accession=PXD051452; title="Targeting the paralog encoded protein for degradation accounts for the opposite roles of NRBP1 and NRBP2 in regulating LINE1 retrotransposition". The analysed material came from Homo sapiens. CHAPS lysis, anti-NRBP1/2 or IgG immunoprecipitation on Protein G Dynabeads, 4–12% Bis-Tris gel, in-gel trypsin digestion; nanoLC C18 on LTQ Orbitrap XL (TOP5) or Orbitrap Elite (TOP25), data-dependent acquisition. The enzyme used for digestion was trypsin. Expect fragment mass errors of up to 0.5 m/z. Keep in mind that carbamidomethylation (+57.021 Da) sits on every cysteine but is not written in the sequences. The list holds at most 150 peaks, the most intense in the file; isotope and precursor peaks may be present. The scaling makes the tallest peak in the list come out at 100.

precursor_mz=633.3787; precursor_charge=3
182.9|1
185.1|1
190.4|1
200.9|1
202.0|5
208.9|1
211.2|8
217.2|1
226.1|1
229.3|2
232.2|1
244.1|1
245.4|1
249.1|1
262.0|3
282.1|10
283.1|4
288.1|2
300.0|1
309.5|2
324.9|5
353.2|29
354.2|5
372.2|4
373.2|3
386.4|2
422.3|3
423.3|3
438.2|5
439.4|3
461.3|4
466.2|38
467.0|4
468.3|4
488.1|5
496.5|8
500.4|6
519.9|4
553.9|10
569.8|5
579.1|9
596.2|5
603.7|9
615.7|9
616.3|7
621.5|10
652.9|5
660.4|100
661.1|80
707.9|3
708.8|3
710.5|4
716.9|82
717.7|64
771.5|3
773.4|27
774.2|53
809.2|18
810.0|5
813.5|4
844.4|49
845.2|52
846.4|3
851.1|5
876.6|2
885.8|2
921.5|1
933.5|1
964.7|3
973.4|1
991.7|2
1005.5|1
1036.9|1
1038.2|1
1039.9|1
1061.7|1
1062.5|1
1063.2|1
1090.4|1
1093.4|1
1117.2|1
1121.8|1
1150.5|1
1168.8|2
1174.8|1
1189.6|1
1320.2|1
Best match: (+26.02)-LAAAILGGVDQIHIKPGAK (90%)
Modified residues: an acetaldehyde adduct on the N-terminus; Error: -0.3 ppm; Share of listed intensity explained: 50%; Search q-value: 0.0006; Protein: rRNA 2'-O-methyltransferase fibrillarin (FBL, P22087); Protein positions: 144-162; Taxon: Homo sapiens; Measured neutral mass: 1897.114 Da; Residues the ladder does not order: L1-A2, Q11-I14, P16-A18
Explained peaks: 660.4 is y_13++; 716.9 is y_14++; 844.4 is y_17++; 466.2 is b_5+; 353.2 is b_4+; 773.4 is y_15++; 809.2 is y_16++; 553.9 is y_10++; 282.1 is b_3+; 603.7 is y_11++; 496.5 is y_9++; 211.2 is b_2+; 500.4 is y_5+; 438.2 is a_5+; 372.2 is y_4+; 467.0 is b_5+ isotope; 707.9 is y_14-H2O++; 876.6 is b_18++